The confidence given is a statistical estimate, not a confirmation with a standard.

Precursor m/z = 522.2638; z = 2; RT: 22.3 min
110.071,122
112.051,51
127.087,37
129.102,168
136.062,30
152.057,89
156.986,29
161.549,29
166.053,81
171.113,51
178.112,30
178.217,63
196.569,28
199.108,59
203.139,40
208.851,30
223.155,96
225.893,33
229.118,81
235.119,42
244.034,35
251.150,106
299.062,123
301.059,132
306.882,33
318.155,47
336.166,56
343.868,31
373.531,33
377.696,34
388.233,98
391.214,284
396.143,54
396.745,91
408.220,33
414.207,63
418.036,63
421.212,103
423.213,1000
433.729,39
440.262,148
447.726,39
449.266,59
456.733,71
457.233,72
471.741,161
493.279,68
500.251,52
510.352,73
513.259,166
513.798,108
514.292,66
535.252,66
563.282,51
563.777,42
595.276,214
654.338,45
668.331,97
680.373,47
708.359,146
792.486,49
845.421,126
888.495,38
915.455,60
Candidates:
  TPHLAKTEM[Oxidation] [99%]
Formula: C44H74N12O15S
Precursor error: +1.3 ppm
Intensity explained: 50%
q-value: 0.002
From protein: Transcriptional regulator ERG (ERG, P11308)
Measured neutral mass: 1042.513 Da
Ions assigned: {"y7^2": 423.213, "y7-64^2": 391.214, "y5": 595.276, "precursor-18^2": 513.259, "y8^2": 471.741, "y6": 708.359, "y7": 845.421, "imm H": 110.071, "int HL": 251.150, "int HL-28": 223.155, "y1": 166.053, "y7-18^2": 414.207, "b2": 199.108, "b3": 336.166, "y3": 396.143, "a2": 171.113, "b3-18": 318.155, "int PH": 235.119}

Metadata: Taxonomy: Homo sapiens. Recorded for this sample: extract: HLA-I bound peptides (immunoprecipitation). Proteolytic digestion was not part of the sample preparation. Fragment spectra were generated by HCD and measured on Orbitrap Fusion Lumos.